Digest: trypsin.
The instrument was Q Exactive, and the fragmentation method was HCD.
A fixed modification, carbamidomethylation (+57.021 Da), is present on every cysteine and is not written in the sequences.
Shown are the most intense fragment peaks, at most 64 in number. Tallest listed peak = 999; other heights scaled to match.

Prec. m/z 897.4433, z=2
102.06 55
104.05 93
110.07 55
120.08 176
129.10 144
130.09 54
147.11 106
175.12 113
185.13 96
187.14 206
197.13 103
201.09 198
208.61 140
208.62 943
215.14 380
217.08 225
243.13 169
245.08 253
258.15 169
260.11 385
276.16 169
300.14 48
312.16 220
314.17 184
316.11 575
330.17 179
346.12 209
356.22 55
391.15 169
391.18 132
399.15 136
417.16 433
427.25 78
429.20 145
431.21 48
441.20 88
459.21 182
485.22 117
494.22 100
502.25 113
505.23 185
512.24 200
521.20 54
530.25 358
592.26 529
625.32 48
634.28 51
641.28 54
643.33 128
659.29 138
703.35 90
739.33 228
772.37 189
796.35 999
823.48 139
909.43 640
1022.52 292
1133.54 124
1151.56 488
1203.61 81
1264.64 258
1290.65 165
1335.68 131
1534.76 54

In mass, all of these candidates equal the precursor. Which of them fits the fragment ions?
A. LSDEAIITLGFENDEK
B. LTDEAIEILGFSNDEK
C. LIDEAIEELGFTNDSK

Pick B, LTDEAIEILGFSNDEK.

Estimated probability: 0.99
Labelled peaks:
796.35 → y7
909.43 → y8
316.11 → internal-DEA
592.26 → y5
1151.56 → y10
417.16 → internal-TDEA
215.14 → b2
530.25 → b5
1022.52 → y9
1264.64 → y11
245.08 → internal-DE
739.33 → y6
217.08 → internal-TD
312.16 → b3-H2O
346.12 → internal-TDE
187.14 → a2
512.24 → b5-H2O
201.09 → internal-EA
772.37 → b7
505.23 → y4
314.17 → internal-EAI
459.21 → b4
330.17 → b3
120.08 → imm(F)
243.13 → internal-IE
258.15 → y2-H2O
276.16 → y2
429.20 → internal-DEAI
129.10 → y1-H2O
391.18 → y3
1335.68 → y12
643.33 → b6
1133.54 → y10-H2O
502.25 → a5
147.11 → y1
197.13 → b2-H2O
185.13 → internal-AI
441.20 → b4-H2O
427.25 → internal-AIEI
102.06 → imm(E)
356.22 → internal-IEI
130.09 → y1-NH3
625.32 → b6-H2O
431.21 → a4